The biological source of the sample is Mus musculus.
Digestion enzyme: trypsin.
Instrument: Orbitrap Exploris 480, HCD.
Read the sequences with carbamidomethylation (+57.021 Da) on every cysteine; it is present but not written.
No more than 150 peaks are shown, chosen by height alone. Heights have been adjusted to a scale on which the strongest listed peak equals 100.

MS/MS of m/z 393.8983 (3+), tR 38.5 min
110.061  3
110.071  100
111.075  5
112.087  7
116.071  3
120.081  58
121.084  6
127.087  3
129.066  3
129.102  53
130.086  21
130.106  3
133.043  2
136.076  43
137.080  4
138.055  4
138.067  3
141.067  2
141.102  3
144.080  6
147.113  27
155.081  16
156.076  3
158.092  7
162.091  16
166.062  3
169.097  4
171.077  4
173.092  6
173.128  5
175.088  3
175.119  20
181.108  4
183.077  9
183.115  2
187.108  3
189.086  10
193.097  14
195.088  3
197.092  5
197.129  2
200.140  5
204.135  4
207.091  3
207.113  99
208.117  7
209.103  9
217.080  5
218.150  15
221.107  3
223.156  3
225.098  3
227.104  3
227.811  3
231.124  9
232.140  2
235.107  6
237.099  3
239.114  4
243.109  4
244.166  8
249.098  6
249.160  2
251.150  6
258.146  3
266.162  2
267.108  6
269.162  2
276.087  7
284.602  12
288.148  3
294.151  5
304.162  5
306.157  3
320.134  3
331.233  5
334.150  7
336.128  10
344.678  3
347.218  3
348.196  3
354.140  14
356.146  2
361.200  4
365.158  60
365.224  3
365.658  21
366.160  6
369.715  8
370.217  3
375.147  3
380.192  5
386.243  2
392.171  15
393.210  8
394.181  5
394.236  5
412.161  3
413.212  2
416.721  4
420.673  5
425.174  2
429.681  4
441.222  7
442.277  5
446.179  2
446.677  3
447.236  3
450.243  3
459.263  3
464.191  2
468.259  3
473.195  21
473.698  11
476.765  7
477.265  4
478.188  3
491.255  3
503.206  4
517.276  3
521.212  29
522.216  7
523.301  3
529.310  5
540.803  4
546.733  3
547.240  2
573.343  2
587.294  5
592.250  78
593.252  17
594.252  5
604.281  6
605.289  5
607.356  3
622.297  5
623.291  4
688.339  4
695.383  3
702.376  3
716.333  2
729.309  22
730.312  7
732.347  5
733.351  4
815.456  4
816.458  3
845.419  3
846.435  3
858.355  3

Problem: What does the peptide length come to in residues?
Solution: Length: 10 residues.

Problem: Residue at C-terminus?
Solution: K, lysine.

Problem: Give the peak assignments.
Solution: imm(H) = 110.071, y1-H2O = 129.102, y1 = 147.113, y1-NH3 = 130.086, y2 = 218.150, y8^2+ = 476.765, y3 = 331.233, imm(H) M+1 = 111.075, y2-H2O = 200.140, y9^2+ = 540.803, y7 = 815.456, b6^2+ = 361.200, b7-NH3^2+ = 416.721, y8^2+ M+1 = 477.265, b5 = 607.356, y6 = 702.376, y1-H2O M+1 = 130.106, b3 = 365.224, b3-H2O = 347.218, y7 M+1 = 816.458, y5 = 573.343, b3^2+ = 183.115

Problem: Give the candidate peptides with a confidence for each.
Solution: VKHLENQIAK (prob. 99%)
Apparently also in the isolation window: SFSEHAECGR (3+), giving y1 = 175.119, y2 = 232.140, b2 = 235.107, y3 = 392.171, y4 = 521.212, y5 = 592.250, y6 = 729.309, y7 = 858.355